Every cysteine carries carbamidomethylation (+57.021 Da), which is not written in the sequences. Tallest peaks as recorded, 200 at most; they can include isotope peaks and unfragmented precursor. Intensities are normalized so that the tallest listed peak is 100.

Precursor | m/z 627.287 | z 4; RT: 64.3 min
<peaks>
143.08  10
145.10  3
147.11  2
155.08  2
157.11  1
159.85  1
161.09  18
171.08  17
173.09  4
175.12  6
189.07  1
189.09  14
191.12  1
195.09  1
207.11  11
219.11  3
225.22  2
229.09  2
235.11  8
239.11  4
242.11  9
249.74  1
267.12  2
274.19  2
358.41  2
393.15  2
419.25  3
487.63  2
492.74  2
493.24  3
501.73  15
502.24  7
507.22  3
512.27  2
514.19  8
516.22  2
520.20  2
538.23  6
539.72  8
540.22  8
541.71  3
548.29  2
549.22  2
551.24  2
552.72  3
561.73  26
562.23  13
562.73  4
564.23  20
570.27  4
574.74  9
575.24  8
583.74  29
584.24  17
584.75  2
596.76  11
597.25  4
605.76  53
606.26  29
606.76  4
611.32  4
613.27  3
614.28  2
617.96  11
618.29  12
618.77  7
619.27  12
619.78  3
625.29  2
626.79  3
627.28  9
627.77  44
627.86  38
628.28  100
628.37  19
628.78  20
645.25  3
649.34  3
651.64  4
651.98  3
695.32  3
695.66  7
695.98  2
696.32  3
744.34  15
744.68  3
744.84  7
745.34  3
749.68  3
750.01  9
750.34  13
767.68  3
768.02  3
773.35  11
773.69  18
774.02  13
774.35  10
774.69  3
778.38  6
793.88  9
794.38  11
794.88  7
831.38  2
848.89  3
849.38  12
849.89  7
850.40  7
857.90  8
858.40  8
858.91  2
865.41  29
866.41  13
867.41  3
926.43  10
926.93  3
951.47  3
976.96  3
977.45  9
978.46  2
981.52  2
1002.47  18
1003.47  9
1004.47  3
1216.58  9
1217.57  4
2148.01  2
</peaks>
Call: STAYMTHQVFNSHHSETEMLR
P(correct): 99%
Mods: none
Chemical formula: C106H160N32O35S2
Bond coverage: 16 of 20
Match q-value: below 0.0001
Protein: Glycine dehydrogenase (decarboxylating) (gcvP, Q6MPZ6)
Species: Bdellovibrio bacteriovorus
Neutral mass: 2505.119 Da
Explained peaks: 157.11 [y1-H2O]; 161.09 [a2]; 171.08 [b2-H2O]; 175.12 [y1]; 189.09 [b2]; 242.11 [b3-H2O]; 419.25 [y3]; 492.74 [y8-H2O^2]; 501.73 [y8^2]; 548.29 [y4]; 570.27 [y9^2]; 617.96 [y15^3]; 649.34 [y5]; 651.64 [y16^3]; 651.98 [y16^3+i]; 695.32 [y17^3]; 695.66 [y17^3+i]; 695.98 [y17^3+2i]; 696.32 [y17^3+3i]; 744.34 [y12^2]; 744.84 [y12^2+i]; 745.34 [y12^2+2i]; 749.68 [y18^3]; 773.35 [y19^3]; 773.69 [y19^3+i]; 774.02 [y19^3+2i]; 774.35 [y19^3+3i]; 778.38 [y6]; 793.88 [y13^2]; 794.38 [y13^2+i]; 794.88 [y13^2+2i]; 848.89 [y14-H2O^2]; 849.38 [y14-NH3^2]; 849.89 [y14-NH3^2+i]; 850.40 [y14-NH3^2+2i]; 857.90 [y14^2]; 858.40 [y14^2+i]; 858.91 [y14^2+2i]; 865.41 [y7]; 866.41 [y7+i]; 926.43 [y15^2]; 926.93 [y15^2+i]; 976.96 [y16^2]; 1002.47 [y8]; 1003.47 [y8+i]; 1004.47 [y8+2i]

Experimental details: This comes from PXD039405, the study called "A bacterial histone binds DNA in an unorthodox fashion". Sample details: organism: Bdellovibrio bacteriovorus; material: cells; extract: whole cell extract; method: Q Exactive, HCD, 120 min gradient. Protease: trypsin. Fragmentation was carried out by HCD.